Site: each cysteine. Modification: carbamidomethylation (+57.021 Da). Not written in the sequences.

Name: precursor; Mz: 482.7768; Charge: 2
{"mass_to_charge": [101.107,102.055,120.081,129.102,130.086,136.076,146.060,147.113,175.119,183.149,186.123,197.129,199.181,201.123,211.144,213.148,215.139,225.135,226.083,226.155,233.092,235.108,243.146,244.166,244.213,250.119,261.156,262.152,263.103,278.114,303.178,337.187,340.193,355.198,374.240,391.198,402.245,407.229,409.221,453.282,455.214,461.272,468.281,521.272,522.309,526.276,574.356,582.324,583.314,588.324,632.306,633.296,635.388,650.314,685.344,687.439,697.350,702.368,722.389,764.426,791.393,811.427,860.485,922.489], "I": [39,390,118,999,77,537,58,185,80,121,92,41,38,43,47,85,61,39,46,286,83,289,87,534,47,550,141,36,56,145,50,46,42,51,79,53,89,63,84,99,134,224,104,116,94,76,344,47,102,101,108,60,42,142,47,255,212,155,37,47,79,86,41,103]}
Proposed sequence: NYIISLGGK
ID confidence: 99%
Mods: none; Chemical formula: C44H73N11O13; Share of listed intensity explained: 42%; Backbone bonds with an ion: 6 of 8; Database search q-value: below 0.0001; Protein match: Hsc70-interacting protein, putative (EHI_158050, C4M2C4); Taxon: Entamoeba histolytica
Annotated peaks: 147.11 = y1+ | 261.16 = y3+ | 374.24 = y4+ | 461.27 = y5+ | 574.36 = y6+ | 687.44 = y7+ | 278.11 = b2+ | 391.20 = b3+ | 129.10 = y1-H2O+ | 130.09 = y1-NH3+ | 186.12 = y2-H2O+ | 250.12 = a2+ | 101.11 = imm K | 136.08 = imm Y
Probable second peptide in the scan: GGKPIEDPKELLENYPK/4 at m/z 482.51, with 243.15 = b3+ | 244.17 = y2+ | 407.23 = y3+ | 453.28 = b5+ | 521.27 = y4+ | 582.32 = b6+ | 650.31 = y5+ | 697.35 = b7+

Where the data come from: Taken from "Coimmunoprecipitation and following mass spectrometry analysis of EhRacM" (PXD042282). Species sampled: Entamoeba histolytica HM-1:IMSS. Sample conditions: strain: HM-1:IMSS; material: trophozoites; genotype: HA-EhRacM overexpression; treatment: DSP crosslinking; medium: BIS medium; extract: anti-HA co-immunoprecipitation eluate. Enzymatic digestion was performed using trypsin. The instrument used was Orbitrap Fusion Lumos.